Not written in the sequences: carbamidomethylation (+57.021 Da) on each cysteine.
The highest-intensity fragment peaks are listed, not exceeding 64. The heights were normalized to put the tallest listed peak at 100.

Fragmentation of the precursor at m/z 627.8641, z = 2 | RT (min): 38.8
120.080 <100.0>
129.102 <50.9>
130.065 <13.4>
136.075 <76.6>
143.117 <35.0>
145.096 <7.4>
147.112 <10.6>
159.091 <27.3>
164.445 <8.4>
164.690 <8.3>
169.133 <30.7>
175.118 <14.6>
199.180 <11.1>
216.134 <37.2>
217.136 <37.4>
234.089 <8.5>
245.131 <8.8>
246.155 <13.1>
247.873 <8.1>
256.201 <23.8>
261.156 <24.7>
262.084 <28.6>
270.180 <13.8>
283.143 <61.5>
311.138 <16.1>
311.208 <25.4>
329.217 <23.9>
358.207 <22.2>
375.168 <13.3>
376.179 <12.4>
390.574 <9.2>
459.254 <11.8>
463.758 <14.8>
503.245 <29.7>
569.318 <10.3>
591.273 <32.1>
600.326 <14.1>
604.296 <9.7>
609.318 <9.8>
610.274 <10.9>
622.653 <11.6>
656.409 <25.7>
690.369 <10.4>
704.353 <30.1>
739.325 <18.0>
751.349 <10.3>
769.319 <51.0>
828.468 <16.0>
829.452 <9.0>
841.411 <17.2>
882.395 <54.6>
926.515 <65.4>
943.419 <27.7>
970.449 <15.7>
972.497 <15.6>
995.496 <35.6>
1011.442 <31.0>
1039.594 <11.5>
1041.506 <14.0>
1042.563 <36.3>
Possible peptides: {"SKLPWLATPGGK": 0.99}
Elemental formula: C59H95N15O15
Intensity explained: 23%
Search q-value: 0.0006
Protein match: 2-hydroxyacyl-CoA lyase (hacl-1, Q17474)
Position in protein: 299-310
Organism: Caenorhabditis elegans
Precursor neutral mass: 1253.714 Da
Stretches of unproven order: S1-K2, W5-A7
Annotated peaks: 129.102 [y1-H2O]; 147.112 [y1]; 159.091 [imm W]; 216.134 [b2]; 261.156 [y3]; 311.208 [b3-H2O]; 329.217 [b3]; 358.207 [y4]; 459.254 [y5]; 463.758 [y9 2+]; 829.452 [y8]; 926.515 [y9]; 1039.594 [y10]

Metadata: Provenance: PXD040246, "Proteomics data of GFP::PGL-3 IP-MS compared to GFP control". The sample material stems from Caenorhabditis elegans. Recorded for this sample: material: embryos; treatment: heat stress (26 °C); extract: GFP-Trap immunoprecipitation. enzyme=trypsin. Instrument: Orbitrap Exploris 480 (fragmentation by HCD).